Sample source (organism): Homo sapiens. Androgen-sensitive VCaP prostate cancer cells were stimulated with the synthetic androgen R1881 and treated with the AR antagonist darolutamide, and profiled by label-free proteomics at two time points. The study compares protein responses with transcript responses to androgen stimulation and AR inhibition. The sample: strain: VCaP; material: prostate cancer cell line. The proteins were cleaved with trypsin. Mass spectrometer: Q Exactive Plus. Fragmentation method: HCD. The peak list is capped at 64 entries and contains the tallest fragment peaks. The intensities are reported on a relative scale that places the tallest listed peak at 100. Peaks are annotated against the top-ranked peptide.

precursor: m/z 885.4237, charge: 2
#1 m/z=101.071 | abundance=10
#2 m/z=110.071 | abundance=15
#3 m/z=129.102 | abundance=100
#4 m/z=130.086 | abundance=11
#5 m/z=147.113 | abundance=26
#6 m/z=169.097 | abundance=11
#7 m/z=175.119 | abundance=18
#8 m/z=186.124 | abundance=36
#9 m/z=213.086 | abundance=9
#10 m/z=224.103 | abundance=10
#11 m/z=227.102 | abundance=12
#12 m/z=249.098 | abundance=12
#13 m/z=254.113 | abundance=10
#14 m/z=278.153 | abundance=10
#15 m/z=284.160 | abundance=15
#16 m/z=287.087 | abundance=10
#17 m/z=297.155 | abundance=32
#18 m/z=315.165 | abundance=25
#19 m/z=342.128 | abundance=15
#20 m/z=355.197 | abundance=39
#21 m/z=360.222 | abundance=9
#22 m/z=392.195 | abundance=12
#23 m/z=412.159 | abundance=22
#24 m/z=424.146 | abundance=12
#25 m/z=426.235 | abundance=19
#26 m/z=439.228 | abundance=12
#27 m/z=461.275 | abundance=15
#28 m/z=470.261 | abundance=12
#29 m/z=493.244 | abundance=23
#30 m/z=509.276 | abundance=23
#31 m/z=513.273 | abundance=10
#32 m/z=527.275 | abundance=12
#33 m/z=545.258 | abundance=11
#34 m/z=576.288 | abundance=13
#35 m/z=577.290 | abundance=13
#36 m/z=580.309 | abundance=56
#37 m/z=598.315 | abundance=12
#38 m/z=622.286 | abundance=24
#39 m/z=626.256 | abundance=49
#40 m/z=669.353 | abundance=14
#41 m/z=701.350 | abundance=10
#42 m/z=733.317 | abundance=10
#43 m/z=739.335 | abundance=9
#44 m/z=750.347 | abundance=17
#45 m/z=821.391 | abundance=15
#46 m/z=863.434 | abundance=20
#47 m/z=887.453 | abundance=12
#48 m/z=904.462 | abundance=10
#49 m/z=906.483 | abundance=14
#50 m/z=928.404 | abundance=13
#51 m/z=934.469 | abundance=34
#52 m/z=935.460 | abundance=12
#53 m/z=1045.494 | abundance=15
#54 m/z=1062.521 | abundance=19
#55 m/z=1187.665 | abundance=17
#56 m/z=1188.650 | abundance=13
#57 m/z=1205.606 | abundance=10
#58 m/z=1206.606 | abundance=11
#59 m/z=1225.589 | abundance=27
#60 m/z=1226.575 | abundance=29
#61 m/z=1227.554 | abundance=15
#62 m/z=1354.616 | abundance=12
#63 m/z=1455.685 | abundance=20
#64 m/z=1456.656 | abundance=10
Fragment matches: y1-H2O 129.102, b2 186.124, y8 934.469, b3-H2O 297.155, y10 1225.589, y1 147.113, b3 315.165, y5 622.286, y4 493.244, y7 863.434, y12 1455.685, y9 1062.521, y6 750.347, y9-NH3 1045.494, y3 392.195, y11 1354.616, b2-NH3 169.097, y1-NH3 130.086, b5 545.258, y2 278.153, y6-NH3 733.317, Q immonium 101.071
Rank 1: GKETEYQALQETNMK [0.99]
Monoisotopic mass: 1768.8302 Da
Intensity explained: 43%
Source protein: Thyroid receptor-interacting protein 11 (TRIP11, Q15643)
Taxon: Homo sapiens